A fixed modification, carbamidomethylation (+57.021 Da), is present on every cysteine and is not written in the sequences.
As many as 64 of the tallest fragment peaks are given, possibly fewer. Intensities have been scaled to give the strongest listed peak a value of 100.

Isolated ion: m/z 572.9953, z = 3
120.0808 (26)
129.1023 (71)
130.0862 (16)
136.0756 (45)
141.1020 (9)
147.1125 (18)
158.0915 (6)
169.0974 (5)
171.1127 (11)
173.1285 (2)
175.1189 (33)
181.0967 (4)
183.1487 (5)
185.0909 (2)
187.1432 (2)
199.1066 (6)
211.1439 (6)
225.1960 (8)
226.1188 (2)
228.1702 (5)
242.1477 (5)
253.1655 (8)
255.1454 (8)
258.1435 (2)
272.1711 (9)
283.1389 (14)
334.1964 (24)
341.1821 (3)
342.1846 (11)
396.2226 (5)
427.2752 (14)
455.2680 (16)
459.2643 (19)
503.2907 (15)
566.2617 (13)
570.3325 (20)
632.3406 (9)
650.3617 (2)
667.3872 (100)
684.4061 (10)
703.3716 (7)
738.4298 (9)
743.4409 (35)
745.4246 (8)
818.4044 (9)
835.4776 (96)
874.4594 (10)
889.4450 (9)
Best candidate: VKLQSQPTPAPGQLPR
Match confidence: almost certain
Could also be: -
Modified residues: none | Formula: C76H129N23O22 | Monoisotopic mass: 1715.9683 Da | Error: -2.4 ppm | Explained intensity: 50% | Bond coverage: 8 of 15 | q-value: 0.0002 | Residues the ladder does not order: V1-K2, L3-Q6, P7-T8, G12-L14
What each peak is:
120.0808 (26) <unknown>
129.1023 (71) <unknown>
130.0862 (16) <unknown>
136.0756 (45) <unknown>
141.1020 (9) <internal PA-CO>
147.1125 (18) <unknown>
158.0915 (6) <y1-NH3>
169.0974 (5) <internal PA>
171.1127 (11) <internal PT-CO>
173.1285 (2) <unknown>
175.1189 (33) <y1>
181.0967 (4) <internal PT-H2O>
183.1487 (5) <unknown>
185.0909 (2) <unknown>
187.1432 (2) <unknown>
199.1066 (6) <internal PT>
211.1439 (6) <b2-NH3>
225.1960 (8) <unknown>
226.1188 (2) <internal QP>
228.1702 (5) <b2>
242.1477 (5) <internal LQ>
253.1655 (8) <unknown>
255.1454 (8) <y2-NH3>
258.1435 (2) <unknown>
272.1711 (9) <y2>
283.1389 (14) <internal PGQ>
334.1964 (24) <y6^2>
341.1821 (3) <unknown>
342.1846 (11) <unknown>
396.2226 (5) <internal PGQL>
427.2752 (14) <unknown>
455.2680 (16) <unknown>
459.2643 (19) <unknown>
503.2907 (15) <unknown>
566.2617 (13) <unknown>
570.3325 (20) <y5>
632.3406 (9) <unknown>
650.3617 (2) <y6-NH3>
667.3872 (100) <y6>
684.4061 (10) <b6>
703.3716 (7) <unknown>
738.4298 (9) <y7>
743.4409 (35) <unknown>
745.4246 (8) <unknown>
818.4044 (9) <unknown>
835.4776 (96) <y8>
874.4594 (10) <unknown>
889.4450 (9) <unknown>

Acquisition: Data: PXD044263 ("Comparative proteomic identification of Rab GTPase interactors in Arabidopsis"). The sample material stems from Arabidopsis thaliana. Recorded for this sample: strain: Col-0; material: roots; treatment: naphthyl acetic acid; dose: 5 µM; time: 3 days after treatment (17 days growth); medium: 0.3x Murashige and Skoog, 1% sucrose, liquid; extract: anti-GFP co-immunoprecipitation of crosslinked microsomes. The proteins were cleaved with trypsin. Source instrument: Q Exactive.